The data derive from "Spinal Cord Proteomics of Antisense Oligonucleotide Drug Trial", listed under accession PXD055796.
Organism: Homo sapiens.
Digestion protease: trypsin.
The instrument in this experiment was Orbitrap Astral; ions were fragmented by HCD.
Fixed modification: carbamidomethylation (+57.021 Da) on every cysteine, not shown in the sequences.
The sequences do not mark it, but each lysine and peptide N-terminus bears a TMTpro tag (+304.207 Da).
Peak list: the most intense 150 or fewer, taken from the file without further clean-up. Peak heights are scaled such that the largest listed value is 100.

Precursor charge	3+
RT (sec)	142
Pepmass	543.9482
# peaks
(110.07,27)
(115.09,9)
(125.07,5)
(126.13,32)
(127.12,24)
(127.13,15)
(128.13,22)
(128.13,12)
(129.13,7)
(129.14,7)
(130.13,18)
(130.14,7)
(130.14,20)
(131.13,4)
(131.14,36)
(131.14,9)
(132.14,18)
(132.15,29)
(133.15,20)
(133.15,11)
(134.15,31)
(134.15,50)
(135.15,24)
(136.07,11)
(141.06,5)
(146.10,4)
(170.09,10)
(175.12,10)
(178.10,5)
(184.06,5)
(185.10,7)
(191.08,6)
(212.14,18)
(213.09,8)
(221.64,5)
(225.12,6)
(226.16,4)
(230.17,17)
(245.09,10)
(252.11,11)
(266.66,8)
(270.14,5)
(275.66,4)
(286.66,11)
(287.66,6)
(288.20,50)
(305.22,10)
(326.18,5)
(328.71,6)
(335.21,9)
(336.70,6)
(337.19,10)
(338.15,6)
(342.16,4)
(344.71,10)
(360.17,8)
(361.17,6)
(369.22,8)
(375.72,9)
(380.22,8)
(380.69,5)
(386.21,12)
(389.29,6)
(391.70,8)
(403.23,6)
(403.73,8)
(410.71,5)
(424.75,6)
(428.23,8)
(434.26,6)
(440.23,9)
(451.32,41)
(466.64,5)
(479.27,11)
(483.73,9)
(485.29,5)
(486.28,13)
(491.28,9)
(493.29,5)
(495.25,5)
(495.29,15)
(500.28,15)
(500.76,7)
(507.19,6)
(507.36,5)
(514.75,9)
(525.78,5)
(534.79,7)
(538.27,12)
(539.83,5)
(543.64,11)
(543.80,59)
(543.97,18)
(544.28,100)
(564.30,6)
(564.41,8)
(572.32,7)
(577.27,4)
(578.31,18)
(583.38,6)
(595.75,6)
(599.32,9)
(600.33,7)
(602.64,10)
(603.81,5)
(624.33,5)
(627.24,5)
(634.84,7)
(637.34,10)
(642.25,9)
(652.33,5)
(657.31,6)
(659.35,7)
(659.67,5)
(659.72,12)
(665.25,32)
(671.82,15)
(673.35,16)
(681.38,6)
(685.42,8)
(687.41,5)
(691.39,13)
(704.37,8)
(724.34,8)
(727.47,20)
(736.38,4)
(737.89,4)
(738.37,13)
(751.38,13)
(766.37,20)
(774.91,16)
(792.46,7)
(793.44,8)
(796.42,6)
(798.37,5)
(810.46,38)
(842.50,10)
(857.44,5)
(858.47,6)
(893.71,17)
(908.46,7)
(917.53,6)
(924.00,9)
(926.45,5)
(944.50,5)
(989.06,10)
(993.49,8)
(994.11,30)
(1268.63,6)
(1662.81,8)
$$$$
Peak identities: 175.12 -> y1; 288.20 -> y2; 403.23 -> y3; 500.28 -> y4; 637.34 -> y5; 751.38 -> y6; 434.26 -> b1; 652.33 -> b3; 766.37 -> b4; 993.49 -> b6; 671.82 -> b9^2+; 624.33 -> a3; 538.27 -> precursor-17^3+; 110.07 -> Imm-H; 126.13 -> reporter ion; 127.12 -> reporter ion; 127.13 -> reporter ion; 128.13 -> reporter ion; 128.13 -> reporter ion; 129.13 -> reporter ion; 129.14 -> reporter ion; 130.13 -> reporter ion; 130.14 -> reporter ion; 130.14 -> reporter ion; 131.14 -> reporter ion; 131.14 -> reporter ion; 132.14 -> reporter ion; 132.15 -> reporter ion; 133.15 -> reporter ion; 133.15 -> reporter ion; 134.15 -> reporter ion; 134.15 -> reporter ion; 135.15 -> reporter ion
Match: EMSNINHPDIR
Confidence: almost certain, 99%
Runners-up: none
Calculated mass: 1628.8265 Da
Explained intensity: 33%
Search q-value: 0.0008
Source protein: Protein MON2 homolog (MON2, Q7Z3U7)
Residues: 871-881
Order not shown by the fragments: M2-S3